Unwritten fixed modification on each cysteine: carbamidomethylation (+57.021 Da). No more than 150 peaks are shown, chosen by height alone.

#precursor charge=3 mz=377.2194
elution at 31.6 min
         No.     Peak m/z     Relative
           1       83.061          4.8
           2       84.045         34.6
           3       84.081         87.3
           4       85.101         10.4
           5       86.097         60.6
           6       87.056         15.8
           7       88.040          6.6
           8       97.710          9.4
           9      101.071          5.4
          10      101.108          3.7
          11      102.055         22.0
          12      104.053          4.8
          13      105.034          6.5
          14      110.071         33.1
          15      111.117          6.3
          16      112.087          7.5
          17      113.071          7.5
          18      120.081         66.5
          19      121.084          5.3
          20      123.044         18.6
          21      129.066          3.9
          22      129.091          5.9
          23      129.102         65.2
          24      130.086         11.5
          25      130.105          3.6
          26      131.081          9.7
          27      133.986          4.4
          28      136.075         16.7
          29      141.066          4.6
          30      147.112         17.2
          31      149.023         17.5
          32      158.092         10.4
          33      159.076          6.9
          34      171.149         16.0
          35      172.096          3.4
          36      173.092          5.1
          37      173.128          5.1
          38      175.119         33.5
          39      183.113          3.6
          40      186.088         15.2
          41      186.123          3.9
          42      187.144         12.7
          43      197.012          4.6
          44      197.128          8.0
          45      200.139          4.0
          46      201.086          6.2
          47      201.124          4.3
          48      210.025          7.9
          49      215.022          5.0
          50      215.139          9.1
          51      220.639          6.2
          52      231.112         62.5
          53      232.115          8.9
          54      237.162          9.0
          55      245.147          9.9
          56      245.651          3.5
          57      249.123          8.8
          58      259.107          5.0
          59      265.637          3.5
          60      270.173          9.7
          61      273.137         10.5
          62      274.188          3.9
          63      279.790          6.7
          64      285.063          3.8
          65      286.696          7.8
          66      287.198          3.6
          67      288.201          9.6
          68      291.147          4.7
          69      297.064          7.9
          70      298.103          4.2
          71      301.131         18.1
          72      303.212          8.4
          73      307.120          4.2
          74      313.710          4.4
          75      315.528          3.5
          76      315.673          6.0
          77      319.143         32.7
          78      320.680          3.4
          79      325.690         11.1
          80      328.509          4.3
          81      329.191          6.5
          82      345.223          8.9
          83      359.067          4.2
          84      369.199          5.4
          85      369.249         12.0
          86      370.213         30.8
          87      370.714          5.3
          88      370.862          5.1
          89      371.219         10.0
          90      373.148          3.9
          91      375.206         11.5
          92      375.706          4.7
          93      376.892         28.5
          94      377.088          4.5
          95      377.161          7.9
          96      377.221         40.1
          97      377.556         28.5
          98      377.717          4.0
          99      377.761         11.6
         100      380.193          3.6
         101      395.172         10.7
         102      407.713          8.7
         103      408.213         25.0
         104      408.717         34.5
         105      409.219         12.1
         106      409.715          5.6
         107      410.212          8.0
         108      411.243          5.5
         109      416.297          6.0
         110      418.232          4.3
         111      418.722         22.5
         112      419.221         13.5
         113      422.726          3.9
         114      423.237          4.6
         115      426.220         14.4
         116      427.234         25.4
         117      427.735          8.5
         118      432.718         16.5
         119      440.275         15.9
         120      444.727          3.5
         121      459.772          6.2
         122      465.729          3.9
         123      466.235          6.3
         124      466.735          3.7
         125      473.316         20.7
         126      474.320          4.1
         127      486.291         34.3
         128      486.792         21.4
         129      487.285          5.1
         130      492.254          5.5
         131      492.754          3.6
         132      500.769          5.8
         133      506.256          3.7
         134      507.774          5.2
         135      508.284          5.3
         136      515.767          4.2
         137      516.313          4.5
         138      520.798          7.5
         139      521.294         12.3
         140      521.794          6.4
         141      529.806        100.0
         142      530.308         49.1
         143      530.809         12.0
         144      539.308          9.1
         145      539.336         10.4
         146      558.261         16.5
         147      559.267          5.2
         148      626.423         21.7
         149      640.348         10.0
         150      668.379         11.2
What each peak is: Imm-E-H2O at 84.05 | Imm-K-NH3 at 84.08 | Imm-L/I at 86.10 | Imm-K at 101.11 | Imm-E at 102.06 | Imm-R-NH3 at 112.09 | a2 at 131.08 | b2-H2O at 141.07 | y1-NH3 at 158.09 | b2 at 159.08 | y1 at 175.12 | y3-NH3++ at 200.14 | y4++ at 237.16 | y5++ at 286.70 | y5++ 13C at 287.20 | y2 at 288.20 | precursor+++ at 377.22 | precursor+++ 13C at 377.56 | y3 at 416.30 | y4 at 473.32 | y4 13C at 474.32 | y9++ at 486.29 | y9++ 13C at 486.79 | y10-H2O++ at 520.80 | y10-NH3++ at 521.29 | y10-NH3++ 13C at 521.79 | y10++ at 529.81 | y10++ 13C at 530.31 | y10++ 13C2 at 530.81 | b6 at 558.26 | b6 13C at 559.27
Proposed peptides:
1) ASGRGEVGKLR - confident, 99%
PTMs: none | Molecular formula: C46H84N18O15 | Calculated mass: 1128.6364 Da | Precursor mass error: +0.0 ppm | Matched intensity: 35% | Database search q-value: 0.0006 | Neutral mass: 1128.636 Da | Residues the ladder does not order: G3-E6

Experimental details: Species in the dataset: Homo sapiens and Mus musculus. Digested with trypsin. Instrument: Q Exactive.